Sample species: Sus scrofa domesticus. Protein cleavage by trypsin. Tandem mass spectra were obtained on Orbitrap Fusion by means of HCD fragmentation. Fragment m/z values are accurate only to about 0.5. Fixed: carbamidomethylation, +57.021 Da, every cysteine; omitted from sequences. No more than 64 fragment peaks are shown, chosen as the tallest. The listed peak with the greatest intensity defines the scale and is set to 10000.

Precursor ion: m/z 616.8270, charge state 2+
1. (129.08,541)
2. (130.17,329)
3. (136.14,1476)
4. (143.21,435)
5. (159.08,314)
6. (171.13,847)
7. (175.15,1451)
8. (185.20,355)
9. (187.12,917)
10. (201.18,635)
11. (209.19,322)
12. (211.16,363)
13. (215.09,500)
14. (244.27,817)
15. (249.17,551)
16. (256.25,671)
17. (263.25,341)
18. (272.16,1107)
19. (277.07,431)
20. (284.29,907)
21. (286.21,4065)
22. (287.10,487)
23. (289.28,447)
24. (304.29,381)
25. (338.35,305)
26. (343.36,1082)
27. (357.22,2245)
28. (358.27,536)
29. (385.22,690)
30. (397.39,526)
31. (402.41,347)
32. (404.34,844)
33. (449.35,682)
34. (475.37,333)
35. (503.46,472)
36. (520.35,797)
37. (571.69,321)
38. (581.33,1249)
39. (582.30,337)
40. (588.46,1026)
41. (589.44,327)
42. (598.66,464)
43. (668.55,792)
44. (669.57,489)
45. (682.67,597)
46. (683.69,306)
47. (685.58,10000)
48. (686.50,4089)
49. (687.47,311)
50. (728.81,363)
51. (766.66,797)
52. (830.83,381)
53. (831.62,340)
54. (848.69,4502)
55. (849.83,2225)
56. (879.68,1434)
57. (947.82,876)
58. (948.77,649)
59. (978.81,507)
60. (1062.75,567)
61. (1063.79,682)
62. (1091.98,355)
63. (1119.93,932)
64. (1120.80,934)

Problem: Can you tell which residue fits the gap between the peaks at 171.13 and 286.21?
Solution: With a residue mass of 115.03, aspartate (D) matches the gap of 115.08.

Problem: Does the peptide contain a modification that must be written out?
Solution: Nope.

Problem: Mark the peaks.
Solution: 175.15 is y1, 289.28 is y2, 402.41 is y3, 588.46 is y4, 685.58 is y5, 343.36 is y5++, 848.69 is y6, 947.82 is y7, 1062.75 is y8, 1119.93 is y9, 171.13 is b2, 286.21 is b3, 272.16 is y2-NH3, 668.55 is y5-NH3, 143.21 is a2, 357.22 is a4, 520.35 is a5, 136.14 is Y immonium, 159.08 is W immonium, 589.44 is y4 M+1, 686.50 is y5 M+1, 849.83 is y6 M+1, 948.77 is y7 M+1

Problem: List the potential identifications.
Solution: LGDVYPWLNR, probability 99%

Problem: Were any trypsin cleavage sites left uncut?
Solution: None were missed.

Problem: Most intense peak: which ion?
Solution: It is y5 at m/z 685.58: the last 5 residues (PWLNR), charge 1+.

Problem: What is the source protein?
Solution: Polycystin family receptor for egg jelly (A0A8D0Z542), residues 1760 to 1769 (other genes whose proteins hold it: 5).